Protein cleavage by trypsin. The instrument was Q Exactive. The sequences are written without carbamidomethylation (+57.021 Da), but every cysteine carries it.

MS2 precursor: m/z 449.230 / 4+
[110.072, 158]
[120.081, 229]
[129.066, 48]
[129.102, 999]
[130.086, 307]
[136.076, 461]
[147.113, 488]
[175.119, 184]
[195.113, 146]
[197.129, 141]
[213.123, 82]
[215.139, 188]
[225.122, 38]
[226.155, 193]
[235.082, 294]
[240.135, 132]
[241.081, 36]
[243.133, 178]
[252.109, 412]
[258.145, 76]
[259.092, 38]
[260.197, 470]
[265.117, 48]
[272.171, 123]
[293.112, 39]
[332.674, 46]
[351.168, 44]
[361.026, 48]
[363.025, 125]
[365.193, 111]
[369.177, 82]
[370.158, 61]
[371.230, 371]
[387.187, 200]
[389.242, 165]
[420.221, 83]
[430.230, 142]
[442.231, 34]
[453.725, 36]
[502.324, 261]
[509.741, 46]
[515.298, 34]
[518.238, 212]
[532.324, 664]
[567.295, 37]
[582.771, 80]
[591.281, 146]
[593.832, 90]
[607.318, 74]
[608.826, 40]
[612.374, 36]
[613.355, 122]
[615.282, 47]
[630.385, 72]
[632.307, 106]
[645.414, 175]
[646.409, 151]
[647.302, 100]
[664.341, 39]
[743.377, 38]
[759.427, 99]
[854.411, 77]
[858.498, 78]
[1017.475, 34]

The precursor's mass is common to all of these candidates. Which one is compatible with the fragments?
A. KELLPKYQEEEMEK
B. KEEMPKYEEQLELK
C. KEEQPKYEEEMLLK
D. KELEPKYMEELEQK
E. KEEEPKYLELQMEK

B

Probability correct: 99%
Marked peaks:
mz,ion
129.102,y(1)-H2O
130.086,y(1)-NH3
136.076,imm. Y
147.113,y(1)
240.135,b(2)-H2O
258.145,b(2)
260.197,y(2)
369.177,b(3)-H2O
370.158,b(3)-NH3
371.230,y(3)-H2O
387.187,b(3)
389.242,y(3)
453.725,b(7)++
502.324,y(4)
582.771,b(9)++
612.374,y(5)-H2O
613.355,y(5)-NH3
615.282,b(5)
630.385,y(5)
647.302,PKYEE internal
743.377,b(6)
759.427,y(6)
1017.475,b(8)-H2O